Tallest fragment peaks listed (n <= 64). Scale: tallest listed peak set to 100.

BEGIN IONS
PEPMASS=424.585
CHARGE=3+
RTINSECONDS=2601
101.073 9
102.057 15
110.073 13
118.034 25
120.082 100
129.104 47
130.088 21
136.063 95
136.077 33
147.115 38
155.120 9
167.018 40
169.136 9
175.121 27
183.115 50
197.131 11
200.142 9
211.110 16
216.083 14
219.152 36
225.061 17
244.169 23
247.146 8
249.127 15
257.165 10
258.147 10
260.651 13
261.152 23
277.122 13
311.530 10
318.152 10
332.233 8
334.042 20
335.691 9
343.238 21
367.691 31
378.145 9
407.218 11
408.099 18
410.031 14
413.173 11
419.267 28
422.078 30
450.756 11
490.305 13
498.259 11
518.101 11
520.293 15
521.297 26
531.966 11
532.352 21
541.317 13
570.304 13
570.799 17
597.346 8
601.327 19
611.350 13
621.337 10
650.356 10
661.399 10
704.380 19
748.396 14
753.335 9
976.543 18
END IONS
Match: LT[Dehydrated]VSDLELSGKK (0.35)
Neutral mass: 1270.733 Da
Explained peaks: 129.104: y1-H2O, 147.115: y1, 419.267: y4, 130.088: y1-NH3, 532.352: y5, 976.543: y9, 102.057: E immonium, 611.350: b6, 197.131: b2, 498.259: b5, 661.399: y6, 169.136: a2, 332.233: y3

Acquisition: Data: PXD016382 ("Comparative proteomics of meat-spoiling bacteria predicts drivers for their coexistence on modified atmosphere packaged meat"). The digest was prepared with trypsin. Peptides were fragmented with HCD and the spectra were recorded on Q Exactive HF-X.